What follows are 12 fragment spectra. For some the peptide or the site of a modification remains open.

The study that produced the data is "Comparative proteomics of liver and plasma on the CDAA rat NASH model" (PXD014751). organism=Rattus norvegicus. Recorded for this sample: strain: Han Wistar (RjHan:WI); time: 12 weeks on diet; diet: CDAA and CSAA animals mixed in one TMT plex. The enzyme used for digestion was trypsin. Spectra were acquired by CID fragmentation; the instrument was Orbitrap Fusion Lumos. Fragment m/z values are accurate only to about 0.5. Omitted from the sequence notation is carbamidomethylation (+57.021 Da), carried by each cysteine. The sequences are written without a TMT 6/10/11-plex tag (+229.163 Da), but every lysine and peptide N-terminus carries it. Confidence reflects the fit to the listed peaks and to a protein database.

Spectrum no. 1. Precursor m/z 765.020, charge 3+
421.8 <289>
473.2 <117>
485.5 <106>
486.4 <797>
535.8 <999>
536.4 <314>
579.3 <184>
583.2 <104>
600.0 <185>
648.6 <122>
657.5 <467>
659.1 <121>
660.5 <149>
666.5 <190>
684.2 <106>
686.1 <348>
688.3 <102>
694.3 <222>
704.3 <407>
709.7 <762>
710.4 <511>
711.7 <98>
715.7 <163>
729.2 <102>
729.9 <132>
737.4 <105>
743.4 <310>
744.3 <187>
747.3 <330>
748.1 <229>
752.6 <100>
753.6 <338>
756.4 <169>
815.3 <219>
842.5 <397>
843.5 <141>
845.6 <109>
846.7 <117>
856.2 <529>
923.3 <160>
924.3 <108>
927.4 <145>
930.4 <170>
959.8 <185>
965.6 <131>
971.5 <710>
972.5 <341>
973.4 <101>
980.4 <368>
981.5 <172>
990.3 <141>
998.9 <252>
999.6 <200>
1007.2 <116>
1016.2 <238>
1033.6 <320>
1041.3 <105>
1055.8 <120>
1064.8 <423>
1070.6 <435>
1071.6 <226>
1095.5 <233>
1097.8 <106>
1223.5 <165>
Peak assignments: y(5) 583.2; y(8) +PNE 923.3; y(9) +G 980.4; y(10) +D 1095.5; y(11) +Q 1223.5; b(3) +ALA 485.5; b(5) +EE 743.4; b(6) +V 842.5; b(7) +E 971.5; b(8) +V 1070.6; b(9)(2+) +Q 600.0; b(10)(2+) +D 657.5; b(11)(2+) +G 686.1; b(14)(2+) +PNE 856.2; b(17)(2+) +DGN 998.9; b(18)(2+) +M 1064.8; b(5) 13C 744.3; b(6) 13C 843.5; y(8) 13C 924.3; b(7) 13C 972.5; y(9) 13C 981.5; b(8) 13C 1071.6
Suggested sequence: ALAEEVEVQDGPNEDGNMF, firm
Elemental formula: C94[13C]4H150N23[15N]O37S | Calculated mass: 2292.0419 Da

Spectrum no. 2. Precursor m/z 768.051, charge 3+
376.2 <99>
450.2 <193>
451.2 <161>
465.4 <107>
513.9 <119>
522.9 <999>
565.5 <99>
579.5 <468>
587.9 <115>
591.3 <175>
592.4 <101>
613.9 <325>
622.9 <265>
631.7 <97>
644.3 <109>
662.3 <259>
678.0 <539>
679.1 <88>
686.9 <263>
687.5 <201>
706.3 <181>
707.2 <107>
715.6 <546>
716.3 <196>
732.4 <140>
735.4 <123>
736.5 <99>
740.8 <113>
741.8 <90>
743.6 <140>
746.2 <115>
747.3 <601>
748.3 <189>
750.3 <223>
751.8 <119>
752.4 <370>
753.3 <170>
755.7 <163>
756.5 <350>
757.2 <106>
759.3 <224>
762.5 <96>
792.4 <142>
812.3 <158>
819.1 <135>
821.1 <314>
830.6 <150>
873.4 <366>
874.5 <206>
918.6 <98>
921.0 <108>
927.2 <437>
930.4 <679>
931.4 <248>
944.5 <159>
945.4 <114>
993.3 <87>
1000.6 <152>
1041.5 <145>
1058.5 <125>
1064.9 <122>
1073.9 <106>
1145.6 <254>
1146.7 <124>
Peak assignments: y(3) +FQR 450.2; y(5) +PD 662.3; y(7) +PN 873.4; y(8) +G 930.4; y(9) +Q 1058.5; y(10) +S 1145.6; y(12)(2+) +DL 687.5; b(5) 735.4; b(6) +G 792.4; b(7)(2+) +H 465.4; b(8)(2+) +D 522.9; b(9)(2+) +L 579.5; b(10)(2+) +S 622.9; b(11)(2+) +Q 686.9; b(12)(2+) +G 715.6; b(14)(2+) +PN 821.1; b(16)(2+) +PD 927.2; b(17)(2+) +F 1000.6; y(5)-H2O 644.3; y(6)-NH3 759.3; b(10)-H2O(2+) 613.9; b(11)-H2O(2+) 678.0; y(7) 13C 874.5; y(8) 13C 931.4; y(10) 13C 1146.7
Suggested sequence: TIGSFGHDLSQGPNPDFQR, firm
Elemental formula: C98[13C]4H153N28[15N]O32 | Calculated mass: 2301.1341 Da

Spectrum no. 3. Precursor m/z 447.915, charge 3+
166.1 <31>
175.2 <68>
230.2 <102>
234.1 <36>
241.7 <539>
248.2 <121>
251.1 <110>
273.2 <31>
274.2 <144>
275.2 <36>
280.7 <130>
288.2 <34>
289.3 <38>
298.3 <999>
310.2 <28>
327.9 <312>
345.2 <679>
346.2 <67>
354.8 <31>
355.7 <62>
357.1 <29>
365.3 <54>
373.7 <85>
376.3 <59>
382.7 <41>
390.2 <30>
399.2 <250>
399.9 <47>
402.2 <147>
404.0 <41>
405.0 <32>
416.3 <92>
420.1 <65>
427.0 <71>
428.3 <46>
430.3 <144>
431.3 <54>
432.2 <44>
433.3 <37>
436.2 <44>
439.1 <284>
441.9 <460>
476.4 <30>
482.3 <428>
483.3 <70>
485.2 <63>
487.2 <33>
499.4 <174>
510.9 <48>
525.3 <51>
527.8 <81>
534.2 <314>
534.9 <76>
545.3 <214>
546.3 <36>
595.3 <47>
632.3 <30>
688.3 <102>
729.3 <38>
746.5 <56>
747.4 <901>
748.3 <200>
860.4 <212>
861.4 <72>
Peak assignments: y(1) +R 175.2; y(2) +L 288.2; y(3) +G 345.2; y(4) +H 482.3; y(4)(2+) 241.7; y(5) +I 595.3; y(5)(2+) 298.3; y(6)(2+) +D 355.7; y(7)(2+) +S 399.2; b(2) +SV 416.3; b(3) +E 545.3; b(4) +S 632.3; b(5) +D 747.4; b(6) +I 860.4; b(7)(2+) +H 499.4; b(8)(2+) +G 527.8; prec-H2O(3+) 441.9; y(4) 13C 483.3; b(3) 13C 546.3; b(5) 13C 748.3; b(6) 13C 861.4
Suggested sequence: SVESDIHGLR, firm
Elemental formula: C54[13C]4H97N16[15N]O19 | Calculated mass: 1340.7251 Da

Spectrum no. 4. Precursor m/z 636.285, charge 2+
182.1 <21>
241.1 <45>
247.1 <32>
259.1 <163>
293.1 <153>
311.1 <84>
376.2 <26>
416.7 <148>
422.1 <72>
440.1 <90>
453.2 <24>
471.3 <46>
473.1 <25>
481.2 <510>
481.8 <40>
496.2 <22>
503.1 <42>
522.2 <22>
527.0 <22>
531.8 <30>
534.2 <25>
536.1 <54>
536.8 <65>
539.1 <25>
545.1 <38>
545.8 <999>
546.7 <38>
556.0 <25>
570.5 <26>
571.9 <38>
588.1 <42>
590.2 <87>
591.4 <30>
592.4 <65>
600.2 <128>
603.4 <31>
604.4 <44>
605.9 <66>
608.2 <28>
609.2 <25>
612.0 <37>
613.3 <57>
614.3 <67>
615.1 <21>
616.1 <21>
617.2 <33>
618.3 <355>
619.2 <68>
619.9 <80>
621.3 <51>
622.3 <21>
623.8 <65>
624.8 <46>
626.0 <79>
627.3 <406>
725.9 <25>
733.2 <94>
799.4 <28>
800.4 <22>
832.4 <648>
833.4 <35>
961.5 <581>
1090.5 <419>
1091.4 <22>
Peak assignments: y(1) +Y 182.1; y(2) +E 311.1; y(3) +E 440.1; y(4) +V 539.1; b(4) 618.3; b(5) +D 733.2; b(6) +V 832.4; b(7) +E 961.5; b(8) +E 1090.5; y(2)-H2O 293.1; y(3)-H2O 422.1; b(4)-H2O 600.2; prec-H2O(2+) 627.3; b(4) 13C 619.2; b(6) 13C 833.4; b(8) 13C 1091.4
Suggested sequence: MAADDVEEY, firm
Elemental formula: C51[13C]4H83N10[15N]O21S | Calculated mass: 1270.5590 Da

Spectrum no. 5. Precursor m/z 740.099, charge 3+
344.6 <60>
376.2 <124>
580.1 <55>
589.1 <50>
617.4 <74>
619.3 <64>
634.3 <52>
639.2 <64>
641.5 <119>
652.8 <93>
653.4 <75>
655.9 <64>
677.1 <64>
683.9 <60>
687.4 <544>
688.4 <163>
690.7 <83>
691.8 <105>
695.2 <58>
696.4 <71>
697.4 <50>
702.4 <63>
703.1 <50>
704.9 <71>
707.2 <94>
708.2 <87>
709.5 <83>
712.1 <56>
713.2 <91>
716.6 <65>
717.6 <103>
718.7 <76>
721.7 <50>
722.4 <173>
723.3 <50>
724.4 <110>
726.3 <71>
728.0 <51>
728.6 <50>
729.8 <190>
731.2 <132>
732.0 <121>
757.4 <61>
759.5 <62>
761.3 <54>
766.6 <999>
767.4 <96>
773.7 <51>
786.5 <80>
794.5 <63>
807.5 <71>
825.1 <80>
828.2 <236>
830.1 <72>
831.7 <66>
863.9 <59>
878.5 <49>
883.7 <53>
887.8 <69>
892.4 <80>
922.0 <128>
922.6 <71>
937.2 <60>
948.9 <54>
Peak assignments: y(1) +K 376.2; y(4) +PDV 687.4; y(5) +V 786.5; b(11)(2+) 652.8; b(13)(2+) +QV 766.6; b(16)(2+) +PDV 922.0; y(4) 13C 688.4
Suggested sequence: YSIVGLNSLGAQVPDVK, tentative

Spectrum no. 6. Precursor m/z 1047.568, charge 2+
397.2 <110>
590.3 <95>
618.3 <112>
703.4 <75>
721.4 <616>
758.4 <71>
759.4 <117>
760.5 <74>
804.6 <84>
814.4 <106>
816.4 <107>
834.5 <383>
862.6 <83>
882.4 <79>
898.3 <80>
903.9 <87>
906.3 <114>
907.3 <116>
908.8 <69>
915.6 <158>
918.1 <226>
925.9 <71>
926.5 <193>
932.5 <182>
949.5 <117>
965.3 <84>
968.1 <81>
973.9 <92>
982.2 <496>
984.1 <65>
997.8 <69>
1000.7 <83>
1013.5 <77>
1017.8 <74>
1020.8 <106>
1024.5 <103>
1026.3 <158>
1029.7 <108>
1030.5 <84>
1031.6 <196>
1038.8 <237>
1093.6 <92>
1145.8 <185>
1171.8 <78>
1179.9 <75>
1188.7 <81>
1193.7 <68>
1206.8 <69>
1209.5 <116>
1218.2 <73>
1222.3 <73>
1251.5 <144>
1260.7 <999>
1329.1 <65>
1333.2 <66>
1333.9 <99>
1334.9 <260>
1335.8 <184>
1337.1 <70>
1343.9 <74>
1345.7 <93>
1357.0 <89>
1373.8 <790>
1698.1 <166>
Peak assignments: y(3) +HQL 397.2; y(7) 721.4; y(8) +L 834.5; y(9) +D 949.5; b(3) +IFQ 618.3; b(4) +W 804.6; b(5) +Q 932.5; b(8) +NVD 1260.7; b(9) +L 1373.8; b(14)(2+) 918.1; b(15)(2+) +Q 982.2; y(7)-H2O 703.4; y(10)-NH3 1031.6; b(5)-NH3 915.6; b(6)-NH3 1029.7; a(3) 590.3; prec-H2O(2+) 1038.8; b(6)-NH3 13C 1030.5
Suggested sequence: IFQWQNVDLPGGLHQL, firm
Elemental formula: C95[13C]4H149N24[15N]O25 | Calculated mass: 2093.1261 Da

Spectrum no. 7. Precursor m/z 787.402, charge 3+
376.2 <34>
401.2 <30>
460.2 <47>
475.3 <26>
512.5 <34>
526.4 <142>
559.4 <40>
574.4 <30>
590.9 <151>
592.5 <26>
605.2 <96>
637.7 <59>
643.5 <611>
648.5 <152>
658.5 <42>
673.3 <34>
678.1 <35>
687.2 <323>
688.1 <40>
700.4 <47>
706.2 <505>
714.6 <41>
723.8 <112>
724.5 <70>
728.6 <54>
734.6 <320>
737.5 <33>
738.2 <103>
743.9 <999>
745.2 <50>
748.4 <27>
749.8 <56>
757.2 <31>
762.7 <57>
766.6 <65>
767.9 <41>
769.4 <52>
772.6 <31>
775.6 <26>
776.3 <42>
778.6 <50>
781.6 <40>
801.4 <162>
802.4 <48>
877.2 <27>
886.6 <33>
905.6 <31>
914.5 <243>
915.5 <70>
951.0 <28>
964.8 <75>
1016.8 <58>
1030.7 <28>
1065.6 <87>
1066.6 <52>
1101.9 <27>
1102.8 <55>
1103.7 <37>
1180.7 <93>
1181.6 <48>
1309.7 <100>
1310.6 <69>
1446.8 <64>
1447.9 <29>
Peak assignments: y(6) 905.6; y(7) +C 1065.6; y(9) +ED 1309.7; y(10) +H 1446.8; y(10)(2+) 723.8; y(14)(2+) 951.0; b(3) +TEV 559.4; b(4) +N 673.3; b(5) +Q 801.4; b(6) +I 914.5; b(7)(2+) +H 526.4; b(9)(2+) +ED 648.5; b(11)(3+) +CK 605.2; b(12)(3+) +D 643.5; b(13)(3+) +M 687.2; b(14)(3+) +G 706.2; b(15)(3+) +L 743.9; a(6) 886.6; y(8)(2+) or b(8)(2+) 590.9; y(8) or b(8) 1180.7; b(5) 13C 802.4; b(6) 13C 915.5; y(7) 13C 1066.6; y(9) 13C 1310.6; y(10) 13C 1447.9
Suggested sequence: TEVNQIHEDCKDMGLL, firm
Elemental formula: C94[13C]8H168N24[15N]2O33S2 | Calculated mass: 2359.1918 Da

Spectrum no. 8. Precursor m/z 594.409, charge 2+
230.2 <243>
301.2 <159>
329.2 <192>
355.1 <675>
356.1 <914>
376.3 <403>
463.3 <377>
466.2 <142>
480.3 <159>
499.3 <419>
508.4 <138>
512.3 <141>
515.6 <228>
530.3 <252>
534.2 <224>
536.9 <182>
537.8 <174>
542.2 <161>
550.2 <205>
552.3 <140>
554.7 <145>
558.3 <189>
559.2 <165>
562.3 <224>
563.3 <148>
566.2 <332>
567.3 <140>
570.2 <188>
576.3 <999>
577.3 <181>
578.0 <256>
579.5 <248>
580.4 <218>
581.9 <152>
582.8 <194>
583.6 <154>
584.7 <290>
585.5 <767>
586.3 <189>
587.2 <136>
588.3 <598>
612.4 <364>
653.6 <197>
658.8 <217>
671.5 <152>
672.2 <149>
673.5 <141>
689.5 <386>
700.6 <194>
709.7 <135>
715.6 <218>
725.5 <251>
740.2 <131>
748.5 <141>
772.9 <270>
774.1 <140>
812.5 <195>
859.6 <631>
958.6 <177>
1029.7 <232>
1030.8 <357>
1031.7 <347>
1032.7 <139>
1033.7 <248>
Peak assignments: y(1) +K 376.3; y(2) +S 463.3; y(3) +L 576.3; y(4) +L 689.5; y(6) +GL 859.6; b(1) +V 329.2; b(3) +GL 499.3; b(4) +L 612.4; b(5) +L 725.5; b(6) +S 812.5; y(4)-H2O 671.5; a(1) 301.2; prec-H2O(2+) 585.5; y(3) 13C 577.3
Suggested sequence: VGLLLSK, good
Elemental formula: C50[13C]8H104N10[15N]2O13 | Calculated mass: 1186.8055 Da

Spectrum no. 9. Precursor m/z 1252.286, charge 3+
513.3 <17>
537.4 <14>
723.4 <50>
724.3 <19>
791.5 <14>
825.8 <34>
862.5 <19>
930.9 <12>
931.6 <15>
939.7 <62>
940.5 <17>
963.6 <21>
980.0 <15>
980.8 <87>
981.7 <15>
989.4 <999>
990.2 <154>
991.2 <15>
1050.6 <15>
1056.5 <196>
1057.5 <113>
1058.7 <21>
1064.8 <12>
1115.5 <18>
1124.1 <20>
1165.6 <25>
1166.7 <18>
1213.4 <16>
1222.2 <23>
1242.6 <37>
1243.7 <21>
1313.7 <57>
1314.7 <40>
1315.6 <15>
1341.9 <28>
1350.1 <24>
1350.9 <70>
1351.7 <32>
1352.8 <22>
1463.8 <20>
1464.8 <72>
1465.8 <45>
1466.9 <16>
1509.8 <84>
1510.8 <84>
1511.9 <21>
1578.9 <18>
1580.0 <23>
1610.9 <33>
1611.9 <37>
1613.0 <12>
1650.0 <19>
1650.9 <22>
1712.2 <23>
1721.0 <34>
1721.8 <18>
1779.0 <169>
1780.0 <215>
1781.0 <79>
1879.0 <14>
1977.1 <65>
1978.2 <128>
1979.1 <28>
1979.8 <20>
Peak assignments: y(10) 1056.5; y(11) +W 1242.6; y(12) +A 1313.7; y(14) +PV 1509.8; y(15) +T 1610.9; y(17) +PA 1779.0; b(5) 791.5; b(6) +A 862.5; b(7) +T 963.6; b(8) +S 1050.6; b(9) +D 1165.6; b(11) +WL 1464.8; b(12) +N 1578.9; b(13) +A 1650.0; b(16) +NNV 1977.1; b(16)(2+) 989.4; y(10) 13C 1057.5; b(9) 13C 1166.7; y(11) 13C 1243.7; y(12) 13C 1314.7; b(11) 13C 1465.8; y(14) 13C 1510.8; y(15) 13C 1611.9; b(13) 13C 1650.9; y(17) 13C 1780.0
Suggested sequence: LFATEATSDWLNANNVPATPVAWPSQEGQNPSL, good
Elemental formula: C165[13C]4H253N42[15N]O54 | Calculated mass: 3753.8478 Da

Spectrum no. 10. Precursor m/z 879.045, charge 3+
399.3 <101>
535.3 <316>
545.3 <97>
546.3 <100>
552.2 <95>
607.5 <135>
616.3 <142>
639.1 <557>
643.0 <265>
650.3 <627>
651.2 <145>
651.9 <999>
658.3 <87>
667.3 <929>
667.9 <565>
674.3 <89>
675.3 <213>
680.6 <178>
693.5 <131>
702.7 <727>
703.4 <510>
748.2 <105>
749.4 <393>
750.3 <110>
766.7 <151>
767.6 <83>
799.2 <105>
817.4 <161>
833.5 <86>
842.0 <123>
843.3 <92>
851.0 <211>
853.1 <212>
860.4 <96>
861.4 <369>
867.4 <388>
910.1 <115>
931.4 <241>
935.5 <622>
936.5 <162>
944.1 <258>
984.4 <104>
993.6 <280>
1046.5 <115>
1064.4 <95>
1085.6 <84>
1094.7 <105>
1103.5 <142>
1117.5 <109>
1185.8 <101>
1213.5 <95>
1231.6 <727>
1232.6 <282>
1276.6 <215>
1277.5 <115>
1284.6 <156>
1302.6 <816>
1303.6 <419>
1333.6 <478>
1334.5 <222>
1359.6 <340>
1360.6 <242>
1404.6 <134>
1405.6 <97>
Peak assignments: y(4) 535.3; y(5) +D 650.3; y(6) +V 749.4; y(8) +GE 935.5; y(9) +E 1064.4; y(11) +PD 1276.6; y(11)(2+) 639.1; y(12) +G 1333.6; y(12)(2+) 667.3; y(13) +A 1404.6; y(13)(2+) 702.7; y(16)(2+) +DGQ 853.1; y(18)(2+) +GG 910.1; b(5) 817.4; b(7) +GG 931.4; b(8) +D 1046.5; b(9) +G 1103.5; b(10) +Q 1231.6; b(11) +A 1302.6; b(11)(2+) 651.9; b(12) +G 1359.6; b(12)(2+) 680.6; b(15)(2+) +PDE 851.0; b(17)(2+) +GE 944.1; b(18)(2+) +V 993.6; b(20)(2+) +DS 1094.7; y(7)-H2O 860.4; y(7)-NH3 861.4; y(12)-H2O(2+) 658.3; b(10)-H2O 1213.5; b(11)-H2O 1284.6; b(11)-H2O(2+) 643.0; b(15)-H2O(2+) 842.0; a(3) 545.3; b(20)-H2O(2+) or b(9)-H2O 1085.6; y(5) 13C 651.2; y(6) 13C 750.3; y(8) 13C 936.5; b(10) 13C 1232.6; y(11) 13C 1277.5; b(11) 13C 1303.6; y(12) 13C 1334.5; b(12) 13C 1360.6; y(13) 13C 1405.6
Suggested sequence: VDEEDGGDGQAGPDEGEVDSCLR, firm
Elemental formula: C101[13C]4H164N29[15N]O47S | Calculated mass: 2634.1190 Da

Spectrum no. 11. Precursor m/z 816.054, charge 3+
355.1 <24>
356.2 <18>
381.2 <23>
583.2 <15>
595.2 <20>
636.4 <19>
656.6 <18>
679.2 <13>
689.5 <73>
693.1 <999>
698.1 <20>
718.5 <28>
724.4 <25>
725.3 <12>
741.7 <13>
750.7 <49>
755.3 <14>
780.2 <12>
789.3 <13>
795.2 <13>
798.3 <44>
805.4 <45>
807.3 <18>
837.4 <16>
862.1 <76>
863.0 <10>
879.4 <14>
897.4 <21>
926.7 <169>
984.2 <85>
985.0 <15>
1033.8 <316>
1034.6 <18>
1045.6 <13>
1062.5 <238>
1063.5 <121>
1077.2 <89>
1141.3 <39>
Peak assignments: y(3) +SQF 381.2; y(5) +DV 595.2; y(6) +E 724.4; y(9) +PQL 1062.5; b(9)(2+) 693.1; b(11)(2+) +PQ 805.4; b(12)(2+) +L 862.1; b(13)(2+) +E 926.7; b(14)(2+) +D 984.2; b(15)(2+) +V 1033.8; b(16)(2+) +S 1077.2; b(17)(2+) +Q 1141.3; y(6) 13C 725.3; y(9) 13C 1063.5
Suggested sequence: YCGFREDNIPQLEDVSQF, firm
Elemental formula: C105[13C]4H161N26[15N]O35S | Calculated mass: 2445.1474 Da

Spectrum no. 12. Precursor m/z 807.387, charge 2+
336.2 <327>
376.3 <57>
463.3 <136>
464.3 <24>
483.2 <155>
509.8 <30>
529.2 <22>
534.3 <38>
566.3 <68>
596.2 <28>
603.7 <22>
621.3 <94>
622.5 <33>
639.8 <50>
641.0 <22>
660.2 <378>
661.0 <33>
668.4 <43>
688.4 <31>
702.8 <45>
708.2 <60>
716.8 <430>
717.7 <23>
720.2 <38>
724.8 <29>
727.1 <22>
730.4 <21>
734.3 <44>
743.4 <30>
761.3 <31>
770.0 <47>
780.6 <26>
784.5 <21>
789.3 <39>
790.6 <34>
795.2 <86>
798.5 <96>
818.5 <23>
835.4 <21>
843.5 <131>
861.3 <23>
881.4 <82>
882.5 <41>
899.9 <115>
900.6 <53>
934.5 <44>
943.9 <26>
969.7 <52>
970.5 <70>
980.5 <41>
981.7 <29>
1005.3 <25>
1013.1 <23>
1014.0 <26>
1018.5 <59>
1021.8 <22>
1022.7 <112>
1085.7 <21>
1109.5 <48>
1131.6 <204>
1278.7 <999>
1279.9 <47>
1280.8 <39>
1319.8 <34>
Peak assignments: y(3) +PGY 336.2; y(4) +F 483.2; b(7) 1018.5; b(8) +L 1131.6; b(9) +F 1278.7; prec-H2O(2+) 798.5
Suggested sequence: AEAECEVLFPGY, fair